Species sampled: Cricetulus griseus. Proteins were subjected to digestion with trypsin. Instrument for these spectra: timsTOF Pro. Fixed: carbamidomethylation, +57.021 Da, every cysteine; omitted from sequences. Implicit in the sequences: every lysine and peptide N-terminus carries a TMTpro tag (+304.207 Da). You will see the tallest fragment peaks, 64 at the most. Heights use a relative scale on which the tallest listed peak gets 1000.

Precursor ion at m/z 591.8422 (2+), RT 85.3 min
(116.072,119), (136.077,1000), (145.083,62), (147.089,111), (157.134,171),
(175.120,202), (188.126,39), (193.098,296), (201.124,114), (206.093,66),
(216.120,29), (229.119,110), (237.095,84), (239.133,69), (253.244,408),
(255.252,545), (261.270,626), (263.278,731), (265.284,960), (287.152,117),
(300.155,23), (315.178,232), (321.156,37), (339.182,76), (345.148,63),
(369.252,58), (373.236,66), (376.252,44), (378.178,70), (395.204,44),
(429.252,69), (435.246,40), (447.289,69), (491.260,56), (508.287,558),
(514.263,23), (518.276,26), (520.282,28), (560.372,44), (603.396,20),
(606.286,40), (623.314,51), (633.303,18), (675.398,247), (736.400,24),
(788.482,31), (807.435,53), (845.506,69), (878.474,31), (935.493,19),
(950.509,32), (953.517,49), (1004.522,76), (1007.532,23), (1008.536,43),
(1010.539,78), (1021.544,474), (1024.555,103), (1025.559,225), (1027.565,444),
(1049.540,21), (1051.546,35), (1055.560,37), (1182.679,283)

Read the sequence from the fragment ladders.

The 2+ precursor at m/z 591.8422 corresponds to a neutral mass of 1181.670 Da.

y series, C-terminal residue first, counted from water plus a proton (19.018):
y1 175.120: +156.102 = R
y3 395.204: +220.084 = possibly G + Y
y4 508.287: +113.083 = L/I
y5 623.314: +115.027 = D
y6 736.400: +113.086 = L/I
y7 807.435: +71.035 = A
Spacing between the final y ion and MH+: 375.24 = A with the terminal +304.21

b series from the N-terminal end, starting value H+ (1.007):
b1 376.252: +375.245 = A with the terminal +304.21
b2 447.289: +71.037 = A
b3 560.372: +113.083 = L/I
b4 675.398: +115.026 = D
b5 788.482: +113.084 = L/I
b6 845.506: +57.024 = G
Between the last b ion and the whole peptide (MH+ - H2O): 319.16 = possibly R + Y

Across the two ladders, b 845.506 to the complement of y 175.120: 163.06 = Y

AAIDIGYR matches; calculated mass 1181.673 Da. These steps cannot tell L from I.

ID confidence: confident, 99%
Fragment matches:
| m/z | ion |
|---|---|
| 175.120 | y1 |
| 395.204 | y3 |
| 508.287 | y4 |
| 623.314 | y5 |
| 736.400 | y6 |
| 807.435 | y7 |
| 376.252 | b1 |
| 447.289 | b2 |
| 560.372 | b3 |
| 675.398 | b4 |
| 788.482 | b5 |
| 845.506 | b6 |
| 321.156 | y2-NH3 |
| 378.178 | y3-NH3 |
| 491.260 | y4-NH3 |
| 606.286 | y5-NH3 |
| 1182.679 | parent |
| 300.155 | internal-AID |
| 136.077 | imm(Y) |